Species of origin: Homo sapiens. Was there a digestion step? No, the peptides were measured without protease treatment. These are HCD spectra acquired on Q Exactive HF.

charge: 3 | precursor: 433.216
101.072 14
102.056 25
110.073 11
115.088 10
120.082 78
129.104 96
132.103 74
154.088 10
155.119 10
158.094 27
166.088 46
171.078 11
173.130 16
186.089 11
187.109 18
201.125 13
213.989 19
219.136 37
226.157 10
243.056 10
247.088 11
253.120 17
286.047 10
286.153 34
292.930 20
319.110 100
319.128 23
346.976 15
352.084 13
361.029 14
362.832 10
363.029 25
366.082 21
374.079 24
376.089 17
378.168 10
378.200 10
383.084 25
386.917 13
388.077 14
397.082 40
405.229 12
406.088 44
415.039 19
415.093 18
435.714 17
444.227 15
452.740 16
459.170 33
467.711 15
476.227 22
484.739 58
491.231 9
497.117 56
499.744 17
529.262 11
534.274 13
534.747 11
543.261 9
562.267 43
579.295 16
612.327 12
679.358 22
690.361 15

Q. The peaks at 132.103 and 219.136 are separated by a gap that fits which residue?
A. The step is 87.033; serine (S) has residue mass 87.032 and matches it.

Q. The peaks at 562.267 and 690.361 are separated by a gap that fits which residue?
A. Measured gap 128.094 versus residue mass 128.095: a match to lysine (K).

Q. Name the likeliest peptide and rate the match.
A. REFEKM(ox)NQSL, firm, 99%

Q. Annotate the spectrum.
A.
- 132.103: y1
- 219.136: y2
- 286.153: b2
- 562.267: b4
- 690.361: b5
- 476.227: b7^2
- 201.125: y2-H2O
- 467.711: b7-NH3^2
- 405.229: a3
- 534.274: a4
- 101.072: Q immonium
- 102.056: E immonium
- 120.082: F immonium

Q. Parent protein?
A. DNA mismatch repair protein Msh6 (MSH6, P52701), residues 1321 to 1330.

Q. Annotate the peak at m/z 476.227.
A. The peak at m/z 476.227 is b7^2: the first 7 residues (REFEKMN), charge 2+.